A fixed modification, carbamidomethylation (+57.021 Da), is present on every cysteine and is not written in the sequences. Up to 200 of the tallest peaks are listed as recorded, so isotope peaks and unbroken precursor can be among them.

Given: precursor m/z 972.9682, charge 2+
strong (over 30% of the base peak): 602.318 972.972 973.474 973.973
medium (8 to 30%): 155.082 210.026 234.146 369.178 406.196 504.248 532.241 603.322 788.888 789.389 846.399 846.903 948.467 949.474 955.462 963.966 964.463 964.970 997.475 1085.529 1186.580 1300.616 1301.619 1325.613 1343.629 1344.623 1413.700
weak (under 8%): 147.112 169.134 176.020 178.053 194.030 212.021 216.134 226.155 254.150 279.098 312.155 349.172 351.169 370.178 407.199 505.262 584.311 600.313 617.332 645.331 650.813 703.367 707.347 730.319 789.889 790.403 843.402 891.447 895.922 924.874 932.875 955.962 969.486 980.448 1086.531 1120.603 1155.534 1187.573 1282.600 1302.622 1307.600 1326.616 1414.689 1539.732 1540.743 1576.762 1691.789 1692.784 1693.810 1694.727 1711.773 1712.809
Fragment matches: 147.112 (y1 +K) | 234.146 (y2 +S) | 349.172 (y3 +D) | 406.196 (y4 +G) | 505.262 (y5 +V) | 602.318 (y6 +P) | 703.367 (y7 +T) | 790.403 (y8 +S) | 891.447 (y9 +T) | 948.467 (y10 +G) | 1085.529 (y11 +H) | 1186.580 (y12 +T) | 1300.616 (y13 +N) | 650.813 (y13(2+)) | 1413.700 (y14 +I) | 707.347 (y14(2+)) | 1576.762 (y15 +Y) | 788.888 (y15(2+)) | 1691.789 (y16 +D) | 846.399 (y16(2+)) | 895.922 (y17(2+) +V) | 155.082 (b2 +GP) | 254.150 (b3 +V) | 369.178 (b4 +D) | 532.241 (b5 +Y) | 645.331 (b6 +I) | 997.475 (b9 +NTH) | 1155.534 (b11 +GT) | 1343.629 (b13 +ST) | 1539.732 (b15 +PV) | 1711.773 (b17 +GD) | 216.134 (y2-H2O) | 584.311 (y6-H2O) | 1282.600 (y13-H2O) | 351.169 (b4-H2O) | 843.402 (b8-NH3) | 980.448 (b9-NH3) | 1325.613 (b13-H2O) | 1693.810 (b17-H2O) | 226.155 (a3) | 504.248 (a5) | 617.332 (a6) | 969.486 (a9) | 963.966 (precursor-H2O(2+)) | 972.972 (precursor(2+)) | 279.098 (internal-DY) | 312.155 (internal-PVD) | 370.178 (b4 13C) | 407.199 (y4 13C) | 603.322 (y6 13C) | 789.389 (y15(2+) 13C) | 789.889 (y15(2+) 13C2) | 846.903 (y16(2+) 13C) | 949.474 (y10 13C) | 964.463 (precursor-H2O(2+) 13C) | 964.970 (precursor-H2O(2+) 13C2) | 973.474 (precursor(2+) 13C) | 973.973 (precursor(2+) 13C2) | 1086.531 (y11 13C) | 1187.573 (y12 13C) | 1301.619 (y13 13C) | 1302.622 (y13 13C2) | 1326.616 (b13-H2O 13C) | 1344.623 (b13 13C) | 1692.784 (y16 13C)
Sequence: GPVDYINTHGTSTPVGDSK (prob. 99%)
Mods: none
Precursor error: -0.3 ppm
Explained intensity: 89%
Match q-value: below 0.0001
Observed mass: 1943.922 Da
Order taken from the database: G1-P2

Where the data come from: Digestion was done with trypsin. For these measurements the instrument was Q Exactive.